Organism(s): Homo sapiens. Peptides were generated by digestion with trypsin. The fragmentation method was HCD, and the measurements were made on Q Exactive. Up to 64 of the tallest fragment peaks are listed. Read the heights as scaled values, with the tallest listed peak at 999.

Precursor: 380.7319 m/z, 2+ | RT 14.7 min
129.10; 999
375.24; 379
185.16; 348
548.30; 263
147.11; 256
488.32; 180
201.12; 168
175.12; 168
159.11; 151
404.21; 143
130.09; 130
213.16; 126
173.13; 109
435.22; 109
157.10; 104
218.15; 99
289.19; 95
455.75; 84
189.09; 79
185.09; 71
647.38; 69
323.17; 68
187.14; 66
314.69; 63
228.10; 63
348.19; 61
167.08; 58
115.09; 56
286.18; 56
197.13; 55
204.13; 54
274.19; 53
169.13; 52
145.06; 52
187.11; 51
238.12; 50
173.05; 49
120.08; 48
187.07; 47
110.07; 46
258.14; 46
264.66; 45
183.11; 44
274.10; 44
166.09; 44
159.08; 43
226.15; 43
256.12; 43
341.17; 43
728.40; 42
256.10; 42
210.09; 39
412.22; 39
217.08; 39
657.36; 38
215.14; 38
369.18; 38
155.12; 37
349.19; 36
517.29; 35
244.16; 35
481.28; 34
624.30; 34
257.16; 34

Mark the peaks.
{"y1 +K": 147.11, "y2 +G": 204.13, "y4 +GS": 348.19, "y5 +S": 435.22, "y6 +L": 548.30, "y7 +V": 647.38, "b2 +IV": 213.16, "y1-H2O": 129.10, "y1-NH3": 130.09, "y2-NH3": 187.11, "y4-NH3++": 166.09, "a2": 185.16, "int(LSG)": 258.14}

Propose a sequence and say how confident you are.
IVLSGSGK
Est. probability: 0.99

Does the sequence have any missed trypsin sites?
No missed sites.

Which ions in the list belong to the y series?
y1, y2, y4, y5, y6 and y7.